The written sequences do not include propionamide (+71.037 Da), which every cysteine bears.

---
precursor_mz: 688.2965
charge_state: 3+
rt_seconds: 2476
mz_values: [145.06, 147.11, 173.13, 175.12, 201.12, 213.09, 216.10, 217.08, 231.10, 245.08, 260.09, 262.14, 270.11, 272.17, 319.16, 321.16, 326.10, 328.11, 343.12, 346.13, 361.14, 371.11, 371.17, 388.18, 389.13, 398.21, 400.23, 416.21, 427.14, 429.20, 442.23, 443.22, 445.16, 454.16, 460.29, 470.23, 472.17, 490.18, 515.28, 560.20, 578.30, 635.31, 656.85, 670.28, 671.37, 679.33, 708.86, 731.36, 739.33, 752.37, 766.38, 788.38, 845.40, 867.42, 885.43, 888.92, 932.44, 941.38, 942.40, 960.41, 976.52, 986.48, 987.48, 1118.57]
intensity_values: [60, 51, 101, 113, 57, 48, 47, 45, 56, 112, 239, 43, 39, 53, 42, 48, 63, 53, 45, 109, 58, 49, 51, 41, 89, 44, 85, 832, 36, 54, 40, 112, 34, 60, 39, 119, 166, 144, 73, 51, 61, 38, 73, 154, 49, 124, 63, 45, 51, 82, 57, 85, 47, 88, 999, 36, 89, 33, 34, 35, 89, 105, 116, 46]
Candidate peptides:
1. TGTDSNSTESSETSTGSLCK [probable]
Calculated mass: 2061.8644 Da | Intensity explained: 5% | Cleavages seen: 5 of 19 | Protein match: Formin-binding protein 4 (FNBP4, Q8N3X1) | Residues the ladder does not order: T1-E12, S14-T15, G16-L18
Ions assigned: y1 = 147.11, y2 = 321.16, y5 = 578.30, y7 = 766.38, y8 = 867.42

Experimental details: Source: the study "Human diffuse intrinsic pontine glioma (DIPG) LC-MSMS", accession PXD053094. Material from Homo sapiens was analysed. Proteolysis: trypsin. Instrument = Q Exactive HF; fragmentation = HCD.